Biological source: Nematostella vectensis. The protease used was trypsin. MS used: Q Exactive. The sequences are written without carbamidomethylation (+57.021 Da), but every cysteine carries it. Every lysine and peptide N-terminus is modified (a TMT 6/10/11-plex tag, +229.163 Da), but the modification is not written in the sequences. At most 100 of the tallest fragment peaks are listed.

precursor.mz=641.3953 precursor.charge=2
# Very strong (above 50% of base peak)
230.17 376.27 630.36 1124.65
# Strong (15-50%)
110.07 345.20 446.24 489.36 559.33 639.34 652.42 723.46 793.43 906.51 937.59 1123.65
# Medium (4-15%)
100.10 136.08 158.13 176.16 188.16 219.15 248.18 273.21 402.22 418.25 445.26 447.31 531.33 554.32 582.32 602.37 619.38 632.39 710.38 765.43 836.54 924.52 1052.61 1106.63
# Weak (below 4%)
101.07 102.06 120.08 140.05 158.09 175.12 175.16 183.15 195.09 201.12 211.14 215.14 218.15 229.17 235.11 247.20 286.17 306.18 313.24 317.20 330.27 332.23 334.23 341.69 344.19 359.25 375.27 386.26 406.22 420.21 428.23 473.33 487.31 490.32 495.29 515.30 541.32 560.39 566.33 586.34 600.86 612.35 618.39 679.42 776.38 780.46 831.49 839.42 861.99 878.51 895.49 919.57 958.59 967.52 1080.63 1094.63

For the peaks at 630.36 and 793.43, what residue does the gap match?
For a gap of 163.07, the match is tyrosine (Y), with residue mass 163.06.

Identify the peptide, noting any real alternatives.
{"DTLAYLK": "99%"}

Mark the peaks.
mz,ion
376.27,y1+
489.36,y2+
652.42,y3+
723.46,y4+
836.54,y5+
937.59,y6+
345.20,b1+
446.24,b2+
559.33,b3+
630.36,b4+
793.43,b5+
906.51,b6+
359.25,y1-NH3+
919.57,y6-H2O+
428.23,b2-H2O+
541.32,b3-H2O+
612.35,b4-H2O+
317.20,a1+
418.25,a2+
531.33,a3+
602.37,a4+
765.43,a5+
878.51,a6+
632.39,precursor-H2O++
215.14,internal TL
235.11,internal AY
286.17,internal TLA
136.08,Y immonium
230.17,whole tag

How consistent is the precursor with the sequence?
Theoretical m/z = 641.3946, thus error = +1.1 ppm.